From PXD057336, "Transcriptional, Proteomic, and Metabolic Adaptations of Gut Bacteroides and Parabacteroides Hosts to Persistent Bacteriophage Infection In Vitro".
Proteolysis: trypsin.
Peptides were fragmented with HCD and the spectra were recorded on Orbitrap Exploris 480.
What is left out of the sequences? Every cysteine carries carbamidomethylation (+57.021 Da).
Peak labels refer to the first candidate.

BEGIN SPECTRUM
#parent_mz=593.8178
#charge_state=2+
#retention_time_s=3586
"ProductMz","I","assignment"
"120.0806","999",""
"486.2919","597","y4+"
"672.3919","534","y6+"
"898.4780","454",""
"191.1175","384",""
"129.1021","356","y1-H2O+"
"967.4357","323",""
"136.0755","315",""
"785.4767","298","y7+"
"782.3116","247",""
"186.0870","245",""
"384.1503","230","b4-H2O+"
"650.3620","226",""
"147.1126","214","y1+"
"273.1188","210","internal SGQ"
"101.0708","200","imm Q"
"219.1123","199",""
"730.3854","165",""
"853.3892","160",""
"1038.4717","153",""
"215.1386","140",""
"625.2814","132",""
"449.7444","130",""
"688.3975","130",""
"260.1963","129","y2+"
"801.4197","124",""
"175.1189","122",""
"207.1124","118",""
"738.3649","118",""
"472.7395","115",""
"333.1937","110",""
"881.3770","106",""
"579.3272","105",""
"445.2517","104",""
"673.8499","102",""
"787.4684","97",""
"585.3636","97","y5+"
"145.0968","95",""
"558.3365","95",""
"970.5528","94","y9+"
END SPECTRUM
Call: ESGQISVPEIK
Confidence: 0.99
Mods: none
Chemical formula: C51H87N13O19
Calculated mass: 1185.6241 Da
Error: -2.6 ppm
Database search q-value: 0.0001
Precursor neutral mass: 1185.621 Da
Probable second peptide in the scan: HLGPDM[+15.9949]DVPAGDIGVGGR (3+, m/z 593.62): y1+ = 175.1189, y5+ = 445.2517, y6+ = 558.3365, y8+ = 730.3854, b7+ = 782.3116, y9+ = 801.4197, b8+ = 881.3770, y10+ = 898.4780